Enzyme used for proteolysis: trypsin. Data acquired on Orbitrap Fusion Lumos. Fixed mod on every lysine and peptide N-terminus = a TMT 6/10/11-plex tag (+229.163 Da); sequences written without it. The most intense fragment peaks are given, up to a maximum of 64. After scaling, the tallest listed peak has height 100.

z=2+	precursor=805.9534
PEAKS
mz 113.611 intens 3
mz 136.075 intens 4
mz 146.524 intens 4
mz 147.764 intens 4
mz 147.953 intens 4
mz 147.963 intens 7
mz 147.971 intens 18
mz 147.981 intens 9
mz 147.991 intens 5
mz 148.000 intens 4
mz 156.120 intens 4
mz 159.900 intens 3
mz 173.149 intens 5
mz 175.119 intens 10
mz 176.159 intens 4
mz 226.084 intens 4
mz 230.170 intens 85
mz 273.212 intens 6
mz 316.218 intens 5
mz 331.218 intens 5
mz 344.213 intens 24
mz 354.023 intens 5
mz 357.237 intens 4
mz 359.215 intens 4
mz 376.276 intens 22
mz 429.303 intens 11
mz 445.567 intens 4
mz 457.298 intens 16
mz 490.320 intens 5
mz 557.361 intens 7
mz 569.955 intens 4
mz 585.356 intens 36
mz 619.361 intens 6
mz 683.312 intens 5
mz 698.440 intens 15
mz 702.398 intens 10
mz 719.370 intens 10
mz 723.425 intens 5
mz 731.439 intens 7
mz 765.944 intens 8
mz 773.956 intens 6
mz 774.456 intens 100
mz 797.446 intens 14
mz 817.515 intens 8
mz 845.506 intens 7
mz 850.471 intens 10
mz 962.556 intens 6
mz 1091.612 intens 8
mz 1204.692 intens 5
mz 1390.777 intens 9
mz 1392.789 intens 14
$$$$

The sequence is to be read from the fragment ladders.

Precursor m/z = 805.9534, charge = 2+, neutral mass = 1609.892 Da.

y ladder, read from the C-terminal end, beginning with water plus a proton (19.018):
y1 376.276: +357.258 = K(+229.16)
y2 490.320: +114.044 = N
y3 619.361: +129.041 = E
From the last y ion to the intact peptide (MH+): 991.54 = a stretch that the mass alone does not identify

b ions read from the N-terminal end; the starting point is a proton (1.007):
b1 344.213: +343.206 = N with the terminal +229.16
b2 457.298: +113.085 = L/I
b3 585.356: +128.058 = Q
b4 698.440: +113.084 = L/I
b5 845.506: +147.066 = F

The complement of y 619.361 lies 147.04 from b 845.506: M(+15.99)

Spectrum assigned to NLQLFM(+15.99)ENK (calc. 1609.890 Da). The masses do not tell L from I, so that choice is not read from the ladders.

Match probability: 99%
Fragment annotation: 376.276 = y1, 490.320 = y2, 619.361 = y3, 344.213 = b1, 457.298 = b2, 585.356 = b3, 698.440 = b4, 845.506 = b5, 702.398 = y4-CH4SO, 962.556 = y6-CH4SO, 316.218 = a1, 429.303 = a2, 557.361 = a3, 817.515 = a5, 773.956 = parent-CH4SO 2+, 797.446 = parent-NH3 2+, 230.170 = tag ion